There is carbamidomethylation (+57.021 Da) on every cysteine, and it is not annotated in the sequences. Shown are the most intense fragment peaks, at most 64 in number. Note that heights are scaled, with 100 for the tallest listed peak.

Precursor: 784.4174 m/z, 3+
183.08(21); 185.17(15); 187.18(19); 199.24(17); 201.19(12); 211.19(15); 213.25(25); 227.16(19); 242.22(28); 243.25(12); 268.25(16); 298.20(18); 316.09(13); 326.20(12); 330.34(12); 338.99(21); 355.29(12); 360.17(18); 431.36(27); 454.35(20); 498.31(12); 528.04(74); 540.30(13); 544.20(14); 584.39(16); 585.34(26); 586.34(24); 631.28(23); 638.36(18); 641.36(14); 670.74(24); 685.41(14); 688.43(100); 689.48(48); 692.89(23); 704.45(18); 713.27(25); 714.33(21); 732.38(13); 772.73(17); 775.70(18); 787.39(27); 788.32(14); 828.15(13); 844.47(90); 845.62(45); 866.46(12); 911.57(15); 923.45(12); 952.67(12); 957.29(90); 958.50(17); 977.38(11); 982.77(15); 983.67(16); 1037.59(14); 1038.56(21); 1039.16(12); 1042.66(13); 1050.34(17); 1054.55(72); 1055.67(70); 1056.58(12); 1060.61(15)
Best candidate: VLLQMPTQAGEEPLGVGSIAAGGR
ID confidence: very strong, 99%
Alternatives: none found
Error: -0.5 ppm; Matched intensity: 52%; Protein match: Histidine--tRNA ligase, cytoplasmic (Hars1, Q61035); Residues: 339-362; Taxon: Mus musculus; Residues the ladder does not order: V1-L2, P6-Q8, G10-E12, A21-G22, G23-R24
Interpreted peaks:
360.17: y4
431.36: y5
544.20: y6
631.28: y7
688.43: y8
787.39: y9
844.47: y10
957.29: y11
1054.55: y12
528.04: y12^2+
685.41: y15^2+
213.25: b2
326.20: b3
454.35: b4
585.34: b5
911.57: b8
1060.61: b22^2+
185.17: a2
298.20: a3
689.48: y8 iso1
788.32: y9 iso1
845.62: y10 iso1

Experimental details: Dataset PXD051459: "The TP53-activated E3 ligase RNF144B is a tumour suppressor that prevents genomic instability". Sample organism: Mus musculus. Sample conditions: material: oncogene-expressing (E1A, HRas G12V) mouse embryonic fibroblasts; genotype: control shRNA (Renilla); medium: DMEM with 10% FBS. Peptides were generated by digestion with trypsin. MS2 spectra: HCD, acquired on Orbitrap Eclipse. Expect fragment mass errors of up to 0.5 m/z.